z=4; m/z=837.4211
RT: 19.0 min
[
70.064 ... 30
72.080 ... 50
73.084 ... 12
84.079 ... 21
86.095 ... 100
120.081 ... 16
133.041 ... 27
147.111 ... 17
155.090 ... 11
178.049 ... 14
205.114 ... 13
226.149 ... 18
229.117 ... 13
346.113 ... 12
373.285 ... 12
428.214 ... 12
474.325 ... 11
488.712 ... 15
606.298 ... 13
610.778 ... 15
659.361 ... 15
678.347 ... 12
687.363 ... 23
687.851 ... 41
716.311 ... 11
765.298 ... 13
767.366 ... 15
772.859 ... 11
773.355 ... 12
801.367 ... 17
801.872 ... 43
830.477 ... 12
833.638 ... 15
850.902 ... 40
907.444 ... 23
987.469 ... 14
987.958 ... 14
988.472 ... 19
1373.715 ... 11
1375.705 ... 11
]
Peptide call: KPPDAGGC(cam)LHADPDLGVLC(cam)PTGC(cam)QLQDTLLK
Estimated confidence: high
Modifications: carbamidomethylation on C8, carbamidomethylation on C19 and carbamidomethylation on C23; Chemical formula: C142H232N40O47S3; Backbone bonds with an ion: 10 of 30; Measured neutral mass: 3345.655 Da; Residues whose order the peaks leave open: K1-D14, P20-Q24, L25-D27
Marked peaks: 70.06 imm. P | 72.08 imm. V | 86.10 imm. L/I | 133.04 imm. C(cam) | 147.11 y1 | 229.12 internal-DL | 346.11 internal-GC(cam)Q | 373.29 y3 | 474.33 y4 | 606.30 b7-NH3 | 678.35 y12-H2O^2+ | 687.36 y12^2+ | 716.31 b14^2+ | 767.37 y13^2+ | 772.86 b15^2+ | 773.36 b15^2+ 13C | 801.37 b16^2+ | 830.48 y7 | 850.90 b17^2+ | 907.44 b18^2+ | 987.47 b19^2+ | 1373.72 y12

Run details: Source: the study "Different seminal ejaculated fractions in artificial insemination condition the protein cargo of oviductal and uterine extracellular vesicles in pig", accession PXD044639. The sample was taken from Sus scrofa domesticus. Conditions of this sample: strain: Large White x Landrace crossbred sows; time: day 6 after onset of estrus or insemination; method: Agilent 6550 Q-TOF, reversed-phase C18, positive ESI, auto MS/MS. The protease here was trypsin. Spectra were acquired by CID fragmentation.